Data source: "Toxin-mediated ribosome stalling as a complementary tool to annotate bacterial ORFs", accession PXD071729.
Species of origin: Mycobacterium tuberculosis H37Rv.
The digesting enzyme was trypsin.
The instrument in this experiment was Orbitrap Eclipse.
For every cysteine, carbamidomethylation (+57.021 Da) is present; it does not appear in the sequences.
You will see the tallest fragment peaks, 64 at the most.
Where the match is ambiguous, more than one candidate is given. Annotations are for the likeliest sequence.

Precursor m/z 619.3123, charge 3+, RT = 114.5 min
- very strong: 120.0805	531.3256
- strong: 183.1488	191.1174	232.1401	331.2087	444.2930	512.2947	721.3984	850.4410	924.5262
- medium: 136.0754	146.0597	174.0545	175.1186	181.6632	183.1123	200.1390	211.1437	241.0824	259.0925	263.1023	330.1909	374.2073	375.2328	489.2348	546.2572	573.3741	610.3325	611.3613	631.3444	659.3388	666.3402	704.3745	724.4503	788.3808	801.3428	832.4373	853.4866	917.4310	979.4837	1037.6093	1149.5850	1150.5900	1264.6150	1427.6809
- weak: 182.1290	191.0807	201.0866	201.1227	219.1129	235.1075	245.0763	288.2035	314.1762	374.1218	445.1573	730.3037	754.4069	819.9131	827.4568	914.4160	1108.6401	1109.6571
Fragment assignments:
175.12	y1 +R
232.14	y2 +G
331.21	y3 +V
444.29	y4 +L
531.33	y5 +S
721.40	y6 +W[+3.9949]
850.44	y7 +E
979.48	y8 +E
1149.59	y10 +GL
1264.62	y11 +D
1427.68	y12 +Y
219.11	b2 +AF
704.37	y6-NH3
832.44	y7-H2O
191.12	a2
183.11	int. SL-H2O
183.15	int. PL-CO
201.12	int. SL
211.14	int. PL
241.08	int. EE-H2O
259.09	int. EE
374.21	int. PLY
489.23	int. PLYD
546.26	int. PLYDG
659.34	int. PLYDGL
120.08	imm F
136.08	imm Y
1150.59	y10 iso1
Candidates:
* AFPLYDGLEEW[+3.9949]SLVGR 90%
Monoisotopic mass: 1854.9152 Da; Precursor error: -0.1 ppm; Measured neutral mass: 1854.915 Da